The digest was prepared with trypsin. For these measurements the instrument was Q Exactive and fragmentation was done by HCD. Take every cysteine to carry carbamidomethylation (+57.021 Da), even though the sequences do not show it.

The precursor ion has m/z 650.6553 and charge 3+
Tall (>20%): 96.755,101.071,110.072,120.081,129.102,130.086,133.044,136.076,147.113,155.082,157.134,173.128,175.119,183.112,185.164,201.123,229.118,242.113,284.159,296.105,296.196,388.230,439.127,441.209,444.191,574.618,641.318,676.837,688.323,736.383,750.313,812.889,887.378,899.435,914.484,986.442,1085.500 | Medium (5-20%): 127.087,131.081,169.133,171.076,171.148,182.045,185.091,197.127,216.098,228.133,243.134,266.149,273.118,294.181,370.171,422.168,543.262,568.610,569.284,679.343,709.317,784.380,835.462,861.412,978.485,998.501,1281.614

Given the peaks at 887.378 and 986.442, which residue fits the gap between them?
The gap amounts to 99.064; the matching residue is valine (V) at residue mass 99.068.

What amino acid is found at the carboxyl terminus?
Arginine (R).

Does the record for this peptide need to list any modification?
None.

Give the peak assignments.
175.119 (y1 +R); 388.230 (y4 +GVG); 750.313 (y7 +CSD); 887.378 (y8 +H); 444.191 (y8²⁺); 986.442 (y9 +V); 1085.500 (y10 +V); 543.262 (y10²⁺); 1281.614 (y12 +PV); 641.318 (y12²⁺); 676.837 (y13²⁺ +A); 784.380 (y15²⁺ +SQ); 812.889 (y16²⁺ +G); 861.412 (y17²⁺ +P); 574.618 (y17³⁺); 229.118 (b2 +ID); 201.123 (a2); 242.113 (int(PGS)); 273.118 (int(GSQ)); 296.196 (int(PVV)); 370.171 (int(PGSQ)); 441.209 (int(PGSQA)); 101.071 (immonium Q); 110.072 (immonium H); 133.044 (immonium C(cam))

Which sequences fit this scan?
- IDPGSQAPVVVHCSDGVGR | very high